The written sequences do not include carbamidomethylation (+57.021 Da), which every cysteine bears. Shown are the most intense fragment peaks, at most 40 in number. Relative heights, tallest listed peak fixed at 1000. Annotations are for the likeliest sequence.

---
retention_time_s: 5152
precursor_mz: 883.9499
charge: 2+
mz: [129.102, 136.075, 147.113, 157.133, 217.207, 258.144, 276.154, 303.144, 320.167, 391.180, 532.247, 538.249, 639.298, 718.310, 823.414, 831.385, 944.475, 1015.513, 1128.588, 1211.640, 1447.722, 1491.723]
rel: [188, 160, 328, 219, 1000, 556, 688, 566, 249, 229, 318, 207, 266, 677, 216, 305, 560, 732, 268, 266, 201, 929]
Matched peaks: 147.113 = y1; 276.154 = y2; 391.180 = y3; 538.249 = y4; 639.298 = y5; 823.414 = y7; 1447.722 = y13; 320.167 = b2; 532.247 = b4; 718.310 = b6; 831.385 = b7; 944.475 = b8; 1015.513 = b9; 1128.588 = b10; 1491.723 = b13; 129.102 = y1-H2O; 258.144 = y2-H2O; 303.144 = b2-NH3; 1211.640 = b11-H2O; 136.075 = immonium Y
Plausible peptides:
1. YRPDADILALTFDEK, 99%
Elemental formula: C80H123N19O26
Bond coverage: 11 of 14
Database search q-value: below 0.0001
Source protein: Pyruvate kinase (pyk, A0AAX1K3G1)
Position in protein: 419-433
Precursor neutral mass: 1765.885 Da
Stretches of unproven order: Y1-R2, P3-D4, A5-D6

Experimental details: In terms of species, the sample is from Streptococcus mutans serotype C. The sample: material: cytoplasmic membrane; medium: Terleckyj defined medium; genotype: sfp deletion. Digestion of the proteins employed trypsin. Which instrument? Q Exactive HF.